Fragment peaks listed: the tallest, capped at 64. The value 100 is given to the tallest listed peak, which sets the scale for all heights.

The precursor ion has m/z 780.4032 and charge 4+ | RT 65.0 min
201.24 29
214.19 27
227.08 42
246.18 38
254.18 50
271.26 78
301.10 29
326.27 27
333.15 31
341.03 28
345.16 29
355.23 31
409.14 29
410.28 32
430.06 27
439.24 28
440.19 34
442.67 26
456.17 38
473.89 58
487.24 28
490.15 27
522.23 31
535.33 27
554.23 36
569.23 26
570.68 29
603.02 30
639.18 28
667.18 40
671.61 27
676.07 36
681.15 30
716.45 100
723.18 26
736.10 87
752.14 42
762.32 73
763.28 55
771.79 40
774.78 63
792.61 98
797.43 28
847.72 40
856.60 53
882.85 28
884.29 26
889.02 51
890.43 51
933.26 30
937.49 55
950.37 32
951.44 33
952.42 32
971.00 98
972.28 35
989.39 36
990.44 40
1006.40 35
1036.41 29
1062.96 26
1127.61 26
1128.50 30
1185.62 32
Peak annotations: 246.18: y2, 487.24: y5, 301.10: y6++, 884.29: y8, 736.10: y13++, 792.61: y14++, 856.60: y15++, 971.00: y17++, 1006.40: y18++, 1062.96: y19++, 1127.61: y20++, 752.14: y20+++, 1185.62: y21++, 950.37: y25+++, 271.26: b3, 456.17: b5, 933.26: b17++, 439.24: b5-NH3
Leading candidate: NGVNAFFDENADLQLSETAK(+70.04)HFIAGIVK
Match probability: 75%
Alternatives: -
Neutral mass: 3117.584 Da

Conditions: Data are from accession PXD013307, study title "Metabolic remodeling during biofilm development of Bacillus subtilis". Source species: Bacillus subtilis subsp. subtilis NCIB 3610 = ATCC 6051 = DSM 10. Sample details: strain: NCIB 3610; material: pellicle biofilm cells; time: 28 h. Cleaved with trypsin. Note that fragmentation was by HCD. Low-resolution MS/MS; allow 0.5 m/z on fragment masses.